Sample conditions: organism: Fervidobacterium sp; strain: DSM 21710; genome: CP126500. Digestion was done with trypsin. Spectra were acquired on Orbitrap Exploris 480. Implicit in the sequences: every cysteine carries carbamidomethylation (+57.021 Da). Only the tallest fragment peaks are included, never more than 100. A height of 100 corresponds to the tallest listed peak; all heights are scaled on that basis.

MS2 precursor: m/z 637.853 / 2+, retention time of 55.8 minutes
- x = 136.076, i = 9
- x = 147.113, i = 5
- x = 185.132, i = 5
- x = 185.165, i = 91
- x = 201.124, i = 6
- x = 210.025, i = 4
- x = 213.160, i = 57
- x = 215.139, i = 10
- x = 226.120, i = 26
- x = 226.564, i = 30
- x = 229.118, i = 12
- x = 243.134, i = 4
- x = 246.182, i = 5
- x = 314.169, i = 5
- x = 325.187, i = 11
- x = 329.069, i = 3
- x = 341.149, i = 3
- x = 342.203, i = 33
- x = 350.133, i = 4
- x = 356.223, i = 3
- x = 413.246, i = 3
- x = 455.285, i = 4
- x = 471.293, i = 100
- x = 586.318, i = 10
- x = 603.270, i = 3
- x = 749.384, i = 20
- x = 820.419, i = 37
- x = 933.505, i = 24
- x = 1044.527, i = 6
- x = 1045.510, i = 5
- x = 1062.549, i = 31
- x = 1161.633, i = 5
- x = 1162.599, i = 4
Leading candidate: IVELAYDPQVK - 99%
Elemental formula: C59H95N13O18 | Cleavages seen: 8 of 10 | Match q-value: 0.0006 | Neutral mass: 1273.691 Da | Order not fixed by the main ion series: I1-V2, P8-Q9
Peak annotations: Imm-Y 136.076 | y1 147.113 | a2 185.165 | int(VE-CO) 201.124 | b2 213.160 | int(EL-CO) 215.139 | int(PQ) 226.120 | int(VE) 229.118 | int(EL) 243.134 | y2 246.182 | int(ELA) 314.169 | int(PQV) 325.187 | int(DPQ) 341.149 | b3 342.203 | int(AYD) 350.133 | b4 455.285 | y4 471.293 | y5 586.318 | y6 749.384 | y7 820.419 | y8 933.505 | y9 1062.549